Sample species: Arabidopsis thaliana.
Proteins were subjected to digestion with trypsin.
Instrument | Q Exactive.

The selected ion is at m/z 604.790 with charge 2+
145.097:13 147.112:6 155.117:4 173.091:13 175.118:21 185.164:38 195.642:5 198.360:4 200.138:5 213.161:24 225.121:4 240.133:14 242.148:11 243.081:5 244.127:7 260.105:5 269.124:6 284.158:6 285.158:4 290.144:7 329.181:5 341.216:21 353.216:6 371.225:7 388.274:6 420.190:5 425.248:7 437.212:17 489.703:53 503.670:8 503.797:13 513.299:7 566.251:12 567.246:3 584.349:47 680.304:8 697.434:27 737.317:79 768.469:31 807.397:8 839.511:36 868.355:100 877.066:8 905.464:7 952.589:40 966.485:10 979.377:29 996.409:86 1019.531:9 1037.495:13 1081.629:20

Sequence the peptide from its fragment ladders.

From precursor m/z 604.790 and charge 2+, the neutral mass comes to 1207.565 Da.

From the C-terminus, the y series, with water plus one proton (19.018) as its origin:
y1 175.118: +156.100 = R
y2 290.144: +115.026 = D
y3 437.212: +147.068 = F
y4 566.251: +129.039 = E
y6 737.317: +171.066 = a gap that could be G + N
y7 868.355: +131.038 = M
y8 996.409: +128.054 = Q
From the end of the y ladder to the whole peptide (MH+): 212.16 = a gap that could be L/I + V

b series, N-terminal end first, starting from the mass of a proton (1.007):
b2 213.161: +212.154 = a gap that could be L/I + V
b3 341.216: +128.055 = Q

What the steps support is <212.154>QM<171.066>EFDR; they leave the rest open.

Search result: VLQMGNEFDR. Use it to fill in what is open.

212.154 = VL (calculated 212.152)
171.066 = GN (calculated 171.064)
The whole peptide comes to 1207.566 Da, against 1207.565 measured.

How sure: 99%
Fragment matches: 175.118 y(1), 290.144 y(2), 437.212 y(3), 566.251 y(4), 737.317 y(6), 868.355 y(7), 996.409 y(8), 213.161 b(2), 341.216 b(3), 420.190 y(3)-NH3, 489.703 y(8)-H2O^2, 185.164 a(2), 242.148 internal LQ, 260.105 internal QM
Probably mixed in: KELAAIGPALAR (2+, m/z 605.37): 371.225 b(3), 513.299 b(5), 584.349 y(6), 697.434 y(7), 768.469 y(8), 952.589 y(10), 1081.629 y(11)